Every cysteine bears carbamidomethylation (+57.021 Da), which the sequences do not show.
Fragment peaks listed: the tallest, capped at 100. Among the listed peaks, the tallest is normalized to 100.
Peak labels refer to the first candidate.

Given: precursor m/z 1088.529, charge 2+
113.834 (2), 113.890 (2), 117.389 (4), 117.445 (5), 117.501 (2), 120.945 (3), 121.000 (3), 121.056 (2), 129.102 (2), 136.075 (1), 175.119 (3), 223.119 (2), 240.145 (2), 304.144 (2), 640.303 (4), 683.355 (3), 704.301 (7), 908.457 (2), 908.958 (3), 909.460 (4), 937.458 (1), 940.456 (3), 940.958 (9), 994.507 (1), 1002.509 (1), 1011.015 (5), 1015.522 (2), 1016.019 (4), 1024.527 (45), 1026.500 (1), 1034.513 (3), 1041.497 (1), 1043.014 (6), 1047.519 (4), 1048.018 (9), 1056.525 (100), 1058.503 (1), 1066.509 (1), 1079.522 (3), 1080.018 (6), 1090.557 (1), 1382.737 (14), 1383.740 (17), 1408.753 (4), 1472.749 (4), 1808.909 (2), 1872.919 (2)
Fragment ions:
1056.525  precursor-64(2+)
704.301  b6
1080.018  precursor-17(2+)
640.303  b6-64
1408.753  y13-64
1472.749  y13
683.355  y6
1079.522  precursor-18(2+)
175.119  y1
304.144  b2
1808.909  y17-64
240.145  b2-64
1872.919  y17
994.507  y9-64
1058.503  y9
Ranked matches: {"M[Oxidation]RPSTDTITVM[Oxidation]VENSHGLR": "strong, 90%"}
Modified residues: oxidation on M1 and oxidation on M11
Chemical formula: C88H150N28O32S2
Intensity explained: 47%
Bonds covered: 5 of 18
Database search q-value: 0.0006
Measured neutral mass: 2175.043 Da
Stretches of unproven order: M1-R2, P3-D6, T7-V10, M11-E13, N14-L18

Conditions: This sample is of Homo sapiens origin. Conditions of this sample: material: right atrium biopsy; clinical group: mitral valve regurgitation; fraction: 11. Enzymatic digestion was performed using trypsin. Data were collected with HCD fragmentation on Q Exactive.